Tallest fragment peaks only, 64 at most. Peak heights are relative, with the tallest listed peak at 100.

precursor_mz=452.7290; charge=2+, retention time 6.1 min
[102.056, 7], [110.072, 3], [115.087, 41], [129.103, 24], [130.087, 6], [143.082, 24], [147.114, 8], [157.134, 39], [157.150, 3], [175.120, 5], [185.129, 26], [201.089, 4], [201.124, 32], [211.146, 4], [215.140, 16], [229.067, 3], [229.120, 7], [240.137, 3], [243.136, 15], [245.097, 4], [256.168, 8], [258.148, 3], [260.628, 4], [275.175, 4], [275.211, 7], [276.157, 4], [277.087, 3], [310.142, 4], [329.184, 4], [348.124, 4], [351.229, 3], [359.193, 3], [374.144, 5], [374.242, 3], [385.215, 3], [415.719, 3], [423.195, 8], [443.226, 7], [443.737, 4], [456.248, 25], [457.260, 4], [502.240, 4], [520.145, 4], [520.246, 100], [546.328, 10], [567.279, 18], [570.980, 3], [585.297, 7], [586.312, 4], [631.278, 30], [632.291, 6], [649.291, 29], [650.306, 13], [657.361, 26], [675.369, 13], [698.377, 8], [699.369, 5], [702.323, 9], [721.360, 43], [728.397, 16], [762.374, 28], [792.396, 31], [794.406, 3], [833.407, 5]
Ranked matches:
  AAIEPM[Oxidation]EK (confidence 99%)
Source protein: DNA gyrase subunit A (gyrA, A0A8S0Y1R4)
Observed mass: 903.443 Da
Fragment annotation: 102.056 = E immonium; 115.087 = a2; 129.103 = y1-H2O; 130.087 = y1-NH3; 143.082 = b2; 147.114 = y1; 256.168 = b3; 258.148 = y2-H2O; 260.628 = y4(2+); 276.157 = y2; 359.193 = y3-CH4SO; 385.215 = b4; 423.195 = y3; 456.248 = y4-CH4SO; 502.240 = y4-H2O; 520.246 = y4; 631.278 = y5-H2O; 649.291 = y5; 698.377 = y6-CH4SO; 762.374 = y6; 833.407 = y7

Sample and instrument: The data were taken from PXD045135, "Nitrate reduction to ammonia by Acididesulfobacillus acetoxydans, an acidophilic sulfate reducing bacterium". Source species: Acididesulfobacillus acetoxydans. Recorded for this sample: strain: DSM 29876; material: cells; medium: anoxic basal medium with glycerol and yeast extract; time: mid-exponential phase; treatment: sulfate as electron acceptor (20 mM sulfate). Digestion protease: trypsin. Recorded with HCD fragmentation (instrument: Orbitrap Exploris 480).